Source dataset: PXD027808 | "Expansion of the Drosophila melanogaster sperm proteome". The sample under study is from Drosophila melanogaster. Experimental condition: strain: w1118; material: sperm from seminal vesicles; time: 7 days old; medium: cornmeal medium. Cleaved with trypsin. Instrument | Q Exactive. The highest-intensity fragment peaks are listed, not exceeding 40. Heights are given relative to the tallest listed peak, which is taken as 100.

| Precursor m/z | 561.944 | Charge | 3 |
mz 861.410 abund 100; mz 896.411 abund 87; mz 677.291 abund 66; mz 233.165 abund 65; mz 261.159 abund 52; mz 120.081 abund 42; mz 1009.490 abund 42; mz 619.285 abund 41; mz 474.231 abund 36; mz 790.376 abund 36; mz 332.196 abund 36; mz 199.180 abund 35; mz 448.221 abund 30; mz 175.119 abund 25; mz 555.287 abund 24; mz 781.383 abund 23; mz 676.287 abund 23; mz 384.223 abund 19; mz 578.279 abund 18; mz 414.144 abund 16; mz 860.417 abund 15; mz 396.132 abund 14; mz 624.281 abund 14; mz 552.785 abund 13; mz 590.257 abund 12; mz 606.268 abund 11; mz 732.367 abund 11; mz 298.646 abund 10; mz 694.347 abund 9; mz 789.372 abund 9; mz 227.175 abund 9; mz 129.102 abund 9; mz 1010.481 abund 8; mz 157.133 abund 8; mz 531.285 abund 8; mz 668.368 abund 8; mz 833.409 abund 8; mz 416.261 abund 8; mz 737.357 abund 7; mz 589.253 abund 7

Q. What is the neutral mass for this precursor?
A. The m/z less the proton mass (1.00728), all multiplied by 3, is 1682.810 Da.

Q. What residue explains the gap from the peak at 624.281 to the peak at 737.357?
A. The peaks are 113.076 apart, matching leucine or isoleucine (L/I) with residue mass 113.084.

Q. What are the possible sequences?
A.
#1 EHM[Oxidation]PIINTLGNPGM[Oxidation]K, 0.99

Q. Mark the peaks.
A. y1-H2O at 129.10, y4-CH4SO at 384.22, b3-H2O at 396.13, b3 at 414.14, y4 at 448.22, y9^2 at 474.23, b10-H2O^2 at 552.79, y6-CH4SO at 555.29, b5-H2O at 606.27, y6 at 619.29, b5 at 624.28, y7-CH4SO at 668.37, y7 at 732.37, b6 at 737.36, y8 at 833.41
Likely co-fragmented peptide: IFAISDSPDR, charge 2, m/z 560.79; its peaks: y1 at 175.12, b2 at 261.16, b3 at 332.20, y5 at 589.25, y6 at 676.29, y7 at 789.37